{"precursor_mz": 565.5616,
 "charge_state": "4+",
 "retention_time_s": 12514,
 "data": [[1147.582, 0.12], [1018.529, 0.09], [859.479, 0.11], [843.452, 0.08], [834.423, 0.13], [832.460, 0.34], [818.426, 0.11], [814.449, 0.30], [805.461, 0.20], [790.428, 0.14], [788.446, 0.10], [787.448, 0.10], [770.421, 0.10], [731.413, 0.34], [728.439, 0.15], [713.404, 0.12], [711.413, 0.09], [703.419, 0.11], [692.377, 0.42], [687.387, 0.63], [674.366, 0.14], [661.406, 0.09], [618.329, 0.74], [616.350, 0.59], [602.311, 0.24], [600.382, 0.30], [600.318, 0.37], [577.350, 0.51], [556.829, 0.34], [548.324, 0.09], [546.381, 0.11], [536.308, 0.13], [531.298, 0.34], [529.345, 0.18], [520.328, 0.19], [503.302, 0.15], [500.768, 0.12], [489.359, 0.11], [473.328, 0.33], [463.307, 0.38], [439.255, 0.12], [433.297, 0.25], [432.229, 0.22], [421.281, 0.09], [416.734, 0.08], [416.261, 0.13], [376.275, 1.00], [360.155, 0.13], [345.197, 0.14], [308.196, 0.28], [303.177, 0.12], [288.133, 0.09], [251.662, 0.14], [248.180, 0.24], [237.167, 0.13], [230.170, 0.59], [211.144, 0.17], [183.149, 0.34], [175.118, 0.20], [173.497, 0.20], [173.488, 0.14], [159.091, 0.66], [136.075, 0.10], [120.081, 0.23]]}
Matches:
1. (+229.16)-DSVSITWEPPLLDGGSK(+229.16): 99%
Modified residues: a TMT 6/10/11-plex tag on the N-terminus and a TMT 6/10/11-plex tag on K17; Mass error: -1.2 ppm; Intensity explained: 62%; Backbone bonds with an ion: 13 of 16
Marked peaks: 376.275 (y1); 463.307 (y2); 520.328 (y3); 577.350 (y4); 692.377 (y5); 805.461 (y6); 556.829 (y9++); 345.197 (b1); 432.229 (b2); 531.298 (b3); 618.329 (b4); 731.413 (b5); 832.460 (b6); 1147.582 (b8); 251.662 (y3-H2O++); 674.366 (y5-H2O); 787.448 (y6-H2O); 600.318 (b4-H2O); 713.404 (b5-H2O); 814.449 (b6-H2O); 503.302 (a3); 703.419 (a5); 183.149 (PL-CO internal); 211.144 (PL internal); 288.133 (TW internal); 308.196 (PPL internal); 421.281 (PPLL internal); 439.255 (PLLD internal); 536.308 (PPLLD internal); 159.091 (W immonium); 230.170 (tag ion); 788.446 (y6-H2O isotope)

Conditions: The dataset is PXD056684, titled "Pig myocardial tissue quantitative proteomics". Sampled organism(s): Sus scrofa domesticus. The protease used was trypsin. Mass spectrometer: Orbitrap Fusion. Fragmentation method: HCD.